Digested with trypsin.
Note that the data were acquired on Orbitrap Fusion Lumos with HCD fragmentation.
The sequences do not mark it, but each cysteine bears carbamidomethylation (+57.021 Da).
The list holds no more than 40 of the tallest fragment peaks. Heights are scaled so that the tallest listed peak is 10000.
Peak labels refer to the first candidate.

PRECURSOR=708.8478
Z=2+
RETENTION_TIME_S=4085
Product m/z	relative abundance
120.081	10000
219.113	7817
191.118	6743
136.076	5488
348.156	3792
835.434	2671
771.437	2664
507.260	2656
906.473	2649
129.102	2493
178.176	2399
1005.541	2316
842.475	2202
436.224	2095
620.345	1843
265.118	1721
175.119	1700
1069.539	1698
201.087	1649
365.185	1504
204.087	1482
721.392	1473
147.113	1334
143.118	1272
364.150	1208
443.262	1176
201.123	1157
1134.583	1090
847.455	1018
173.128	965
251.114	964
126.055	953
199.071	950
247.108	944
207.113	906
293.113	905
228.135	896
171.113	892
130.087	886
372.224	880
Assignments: [(147.11, "y1"), (365.19, "y3"), (436.22, "y4"), (507.26, "y5"), (620.35, "y6"), (721.39, "y7"), (835.43, "y8"), (906.47, "y9"), (1069.54, "y10"), (219.11, "b2"), (348.16, "b3"), (129.10, "y1-H2O"), (130.09, "y1-NH3"), (201.12, "y2-NH3"), (372.22, "y4-CH4SO"), (443.26, "y5-CH4SO"), (771.44, "y8-CH4SO"), (842.48, "y9-CH4SO"), (1005.54, "y10-CH4SO"), (1134.58, "y11-CH4SO"), (191.12, "a2"), (201.09, "int AE"), (265.12, "int EY-CO"), (293.11, "int EY"), (364.15, "int AEY"), (120.08, "immonium F"), (136.08, "immonium Y")]
Best candidate: FAEYANTLAAM(+15.99)AK, high, 99%
PTMs: oxidation on M11; Elemental formula: C63H97N15O20S; Calculated monoisotopic mass: 1415.6755 Da; Matched intensity: 82%; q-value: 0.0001